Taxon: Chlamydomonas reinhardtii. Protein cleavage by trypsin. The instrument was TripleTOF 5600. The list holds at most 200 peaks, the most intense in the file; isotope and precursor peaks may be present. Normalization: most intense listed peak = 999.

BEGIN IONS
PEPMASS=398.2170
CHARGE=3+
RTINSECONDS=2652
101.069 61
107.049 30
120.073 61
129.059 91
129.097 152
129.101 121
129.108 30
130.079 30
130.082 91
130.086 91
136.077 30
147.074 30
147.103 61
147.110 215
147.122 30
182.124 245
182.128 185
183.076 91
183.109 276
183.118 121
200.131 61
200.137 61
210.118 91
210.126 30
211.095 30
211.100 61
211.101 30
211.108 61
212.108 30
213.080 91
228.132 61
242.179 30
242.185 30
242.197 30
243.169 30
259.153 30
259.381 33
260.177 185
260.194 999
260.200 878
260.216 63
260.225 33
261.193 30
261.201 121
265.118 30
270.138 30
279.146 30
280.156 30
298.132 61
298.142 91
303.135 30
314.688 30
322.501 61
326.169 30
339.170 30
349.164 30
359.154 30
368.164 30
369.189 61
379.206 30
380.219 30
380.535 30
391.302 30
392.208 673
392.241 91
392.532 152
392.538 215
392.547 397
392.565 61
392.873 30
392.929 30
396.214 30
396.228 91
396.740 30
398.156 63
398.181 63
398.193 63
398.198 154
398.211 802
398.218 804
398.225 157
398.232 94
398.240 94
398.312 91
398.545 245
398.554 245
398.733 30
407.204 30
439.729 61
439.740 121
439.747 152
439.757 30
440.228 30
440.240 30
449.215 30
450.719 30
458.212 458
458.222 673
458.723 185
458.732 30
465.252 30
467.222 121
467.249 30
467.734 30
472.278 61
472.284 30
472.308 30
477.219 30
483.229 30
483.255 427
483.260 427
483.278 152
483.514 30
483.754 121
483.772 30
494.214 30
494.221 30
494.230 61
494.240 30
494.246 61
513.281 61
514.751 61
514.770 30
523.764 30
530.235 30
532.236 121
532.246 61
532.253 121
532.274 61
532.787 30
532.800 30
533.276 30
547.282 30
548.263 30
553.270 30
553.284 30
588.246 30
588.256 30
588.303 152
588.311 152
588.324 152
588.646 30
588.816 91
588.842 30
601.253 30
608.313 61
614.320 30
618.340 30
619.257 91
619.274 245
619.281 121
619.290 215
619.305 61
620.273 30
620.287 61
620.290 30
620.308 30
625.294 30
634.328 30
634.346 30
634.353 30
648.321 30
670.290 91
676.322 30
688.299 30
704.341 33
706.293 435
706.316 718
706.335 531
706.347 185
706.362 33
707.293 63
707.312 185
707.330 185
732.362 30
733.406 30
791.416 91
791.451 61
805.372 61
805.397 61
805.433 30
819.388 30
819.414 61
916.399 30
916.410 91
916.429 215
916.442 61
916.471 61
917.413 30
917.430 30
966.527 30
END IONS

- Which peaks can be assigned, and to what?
  y(1) +K 147.110, y(2) +L 260.194, y(4) +PD 472.278, y(5)++ +R 314.688, y(6) +Y 791.451, y(6)++ 396.228, y(7)++ +S 439.740, y(8)++ +S 483.255, y(9)++ +V 532.787, b(2) +QV 228.132, b(8)++ 467.222, b(9)++ +L 523.764, y(1)-H2O 129.101, y(1)-NH3 130.086, y(2)-H2O 242.185, y(2)-NH3 243.169, b(2)-H2O 210.126, b(2)-NH3 211.108, b(3)-NH3 298.142, b(6)-NH3 704.341, b(8)-NH3 916.410, b(8)-H2O++ 458.222, b(9)-H2O++ 514.770, a(1) 101.069, a(2) 200.137, parent-H2O+++ 392.208, parent-NH3+++ 392.532, parent+++ 398.218, int PDL 326.169, int RPD 369.189, int SYR 407.204, int YRPD 532.253, immonium Y 136.077, b(8)-H2O++ isotope 458.723

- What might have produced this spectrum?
  QVSSYRPDLK
Match probability: 0.99

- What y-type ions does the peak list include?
  y1, y2, y4, y5, y6, y7, y8 and y9.

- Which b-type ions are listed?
  b2, b8 and b9.

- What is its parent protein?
  Ribosomal eL28/Mak16 domain-containing protein (CHLRE_11g467578v5, A0A2K3D7C4), residues 95 to 104.